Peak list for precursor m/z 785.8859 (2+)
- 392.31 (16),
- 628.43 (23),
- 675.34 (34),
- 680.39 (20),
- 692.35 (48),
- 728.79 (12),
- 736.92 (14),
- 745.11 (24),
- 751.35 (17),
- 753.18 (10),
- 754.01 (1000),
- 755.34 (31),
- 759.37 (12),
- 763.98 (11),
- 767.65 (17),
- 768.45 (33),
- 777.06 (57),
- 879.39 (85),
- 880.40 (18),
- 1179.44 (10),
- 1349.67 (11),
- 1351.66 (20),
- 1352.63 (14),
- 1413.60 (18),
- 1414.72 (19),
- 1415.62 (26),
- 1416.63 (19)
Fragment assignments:
692.35	y6
680.39	b3
751.35	b4
879.39	b5
675.34	y6-NH3
777.06	precursor-H2O++
880.40	b5 isotope
Candidate: (tmtpro)-SC(cam)QAQPTTM(ox)AR
Confidence: probable
Molecular formula: C56[13C]7H108N18[15N]2O22S2; Monoisotopic mass: 1569.7564 Da; Matched intensity: 17%; Bonds covered: 3 of 10; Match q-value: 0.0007; Protein: Kappa-casein (CSN3, P02668); Precursor neutral mass: 1569.757 Da

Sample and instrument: Sample source (organism): Homo sapiens. Experimental condition: strain: HEK293; material: streptavidin pulldown of cell lysate; extract: biotinylated proteins (BASU proximity labelling, streptavidin enrichment); mixed conditions: ZIKV sfRNA-BoxB or control RNA motif, Zika virus or mock infection. The sample was digested using trypsin. Measured on Q Exactive HF (CID). Fragments were measured at unit resolution, so match them within 0.5 m/z.